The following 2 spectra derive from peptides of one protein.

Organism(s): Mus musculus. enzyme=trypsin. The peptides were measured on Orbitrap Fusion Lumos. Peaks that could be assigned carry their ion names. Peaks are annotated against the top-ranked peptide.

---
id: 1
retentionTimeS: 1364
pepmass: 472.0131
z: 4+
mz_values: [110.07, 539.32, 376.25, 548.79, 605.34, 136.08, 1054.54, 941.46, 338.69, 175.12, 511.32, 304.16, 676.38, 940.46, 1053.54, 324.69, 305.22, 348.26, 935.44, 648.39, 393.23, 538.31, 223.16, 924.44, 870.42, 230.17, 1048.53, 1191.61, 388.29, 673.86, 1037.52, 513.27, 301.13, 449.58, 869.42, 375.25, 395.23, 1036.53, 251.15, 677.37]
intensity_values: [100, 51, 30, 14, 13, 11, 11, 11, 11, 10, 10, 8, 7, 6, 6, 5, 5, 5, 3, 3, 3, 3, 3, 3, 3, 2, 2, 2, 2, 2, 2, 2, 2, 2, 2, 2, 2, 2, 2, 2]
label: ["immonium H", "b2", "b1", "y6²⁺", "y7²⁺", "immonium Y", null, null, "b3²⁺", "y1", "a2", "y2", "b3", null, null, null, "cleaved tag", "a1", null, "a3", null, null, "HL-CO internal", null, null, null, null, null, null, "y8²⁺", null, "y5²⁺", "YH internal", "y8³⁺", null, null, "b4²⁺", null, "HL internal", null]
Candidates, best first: {"(+304.21)-AYHLAC(+57.02)K(+304.21)EER": "99%"}

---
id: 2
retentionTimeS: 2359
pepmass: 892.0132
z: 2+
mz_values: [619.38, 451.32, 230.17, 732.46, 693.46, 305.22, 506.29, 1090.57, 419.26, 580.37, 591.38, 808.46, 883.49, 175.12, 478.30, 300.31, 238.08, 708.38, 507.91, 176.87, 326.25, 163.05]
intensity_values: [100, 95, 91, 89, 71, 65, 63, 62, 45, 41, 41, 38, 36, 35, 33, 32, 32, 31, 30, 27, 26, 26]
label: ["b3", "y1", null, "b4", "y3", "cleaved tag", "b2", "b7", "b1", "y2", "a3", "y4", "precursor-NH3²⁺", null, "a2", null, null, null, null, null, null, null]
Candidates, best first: {"(+304.21)-NSLLNEDLEK(+304.21)": "99%"}

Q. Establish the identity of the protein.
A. Protein kinase C and casein kinase substrate in neurons protein 1 (Pacsin1, Q61644).

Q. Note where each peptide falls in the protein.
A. NSLLNEDLEK (100-109), AYHLACKEER (156-165).

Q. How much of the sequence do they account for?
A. Coverage = 20/441 residues = 5%.